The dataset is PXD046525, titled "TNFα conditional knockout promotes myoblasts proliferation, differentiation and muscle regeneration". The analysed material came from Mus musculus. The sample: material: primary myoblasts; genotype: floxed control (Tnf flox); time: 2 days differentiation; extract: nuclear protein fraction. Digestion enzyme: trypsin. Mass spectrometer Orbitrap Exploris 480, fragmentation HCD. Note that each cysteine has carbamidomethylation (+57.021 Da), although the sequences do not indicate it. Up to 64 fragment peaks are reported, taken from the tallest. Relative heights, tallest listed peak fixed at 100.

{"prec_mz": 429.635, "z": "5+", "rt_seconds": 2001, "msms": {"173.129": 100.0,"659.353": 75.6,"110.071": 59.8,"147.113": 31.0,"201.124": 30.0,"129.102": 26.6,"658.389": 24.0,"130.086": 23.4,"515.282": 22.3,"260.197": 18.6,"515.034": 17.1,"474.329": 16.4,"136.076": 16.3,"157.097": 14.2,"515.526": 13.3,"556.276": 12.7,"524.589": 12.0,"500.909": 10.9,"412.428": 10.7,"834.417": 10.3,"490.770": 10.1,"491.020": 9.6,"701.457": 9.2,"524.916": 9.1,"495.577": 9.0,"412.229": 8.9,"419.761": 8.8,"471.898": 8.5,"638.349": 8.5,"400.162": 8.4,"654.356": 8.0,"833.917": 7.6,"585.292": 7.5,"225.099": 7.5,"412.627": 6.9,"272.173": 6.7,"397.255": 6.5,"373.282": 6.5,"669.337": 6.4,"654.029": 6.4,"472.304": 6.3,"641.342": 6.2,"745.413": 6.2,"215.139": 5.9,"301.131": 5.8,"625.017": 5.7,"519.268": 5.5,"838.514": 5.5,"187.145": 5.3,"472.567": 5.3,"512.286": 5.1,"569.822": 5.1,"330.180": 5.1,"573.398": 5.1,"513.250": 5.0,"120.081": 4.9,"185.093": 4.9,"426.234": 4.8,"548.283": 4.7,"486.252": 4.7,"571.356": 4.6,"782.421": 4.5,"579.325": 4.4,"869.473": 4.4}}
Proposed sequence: SPSHYALLHYHHGAVTLLK (prob. 0.99)
PTMs: none; Elemental formula: C100H150N28O25; Explained intensity: 42%; Cleavages seen: 15 of 18; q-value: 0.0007; Protein: ER membrane protein complex subunit 1 (Emc1, Q8C7X2); Location: 297-315; Organism: Mus musculus; Termini: one end was not made by the enzyme
Annotated peaks: 147.113 y1; 260.197 y2; 373.282 y3; 187.145 y3++; 474.329 y4; 573.398 y5; 701.457 y7; 838.514 y8; 419.761 y8++; 569.822 y10++; 638.349 y11++; 579.325 y15+++; 625.017 y16+++; 654.029 y17+++; 412.229 y18^5; 185.093 b2; 585.292 b10++; 500.909 b13+++; 524.589 b14+++; 129.102 y1-H2O; 130.086 y1-NH3; 157.097 a2; 669.337 internal PSHYAL; 110.071 imm H; 136.076 imm Y; 412.428 y18^5 iso1; 412.627 y18^5 iso2